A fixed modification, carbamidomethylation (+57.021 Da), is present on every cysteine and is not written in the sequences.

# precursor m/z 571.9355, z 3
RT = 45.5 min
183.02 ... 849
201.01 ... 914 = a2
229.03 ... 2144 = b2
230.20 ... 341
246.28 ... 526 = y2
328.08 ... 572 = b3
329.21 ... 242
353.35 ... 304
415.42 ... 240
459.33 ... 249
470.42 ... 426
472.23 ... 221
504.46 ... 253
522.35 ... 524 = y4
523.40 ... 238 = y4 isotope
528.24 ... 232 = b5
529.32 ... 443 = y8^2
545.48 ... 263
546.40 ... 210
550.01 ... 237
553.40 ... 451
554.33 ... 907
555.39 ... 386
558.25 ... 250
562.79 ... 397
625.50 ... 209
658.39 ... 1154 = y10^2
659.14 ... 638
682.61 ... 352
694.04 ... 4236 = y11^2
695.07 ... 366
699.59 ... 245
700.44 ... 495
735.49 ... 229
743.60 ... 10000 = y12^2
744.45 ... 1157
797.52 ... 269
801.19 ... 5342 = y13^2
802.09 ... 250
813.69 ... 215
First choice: IDVAEEEKYDM[Oxidation]EVK
Confidence in the match: 0.90
PTMs: oxidation on M11
Molecular formula: C73H116N16O29S
Calculated monoisotopic mass: 1712.7815 Da
Precursor mass error: +1.9 ppm
Order not shown by the fragments: E7-D10, M11-E12, V13-K14

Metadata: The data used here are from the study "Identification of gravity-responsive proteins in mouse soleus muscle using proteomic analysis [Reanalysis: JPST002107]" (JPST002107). Taxon: Mus musculus. Proteolysis was carried out with trypsin. The mass spectrometer used was LTQ Orbitrap Elite, with CID as the fragmentation method. Fragments were measured at unit resolution, so match them within 0.5 m/z.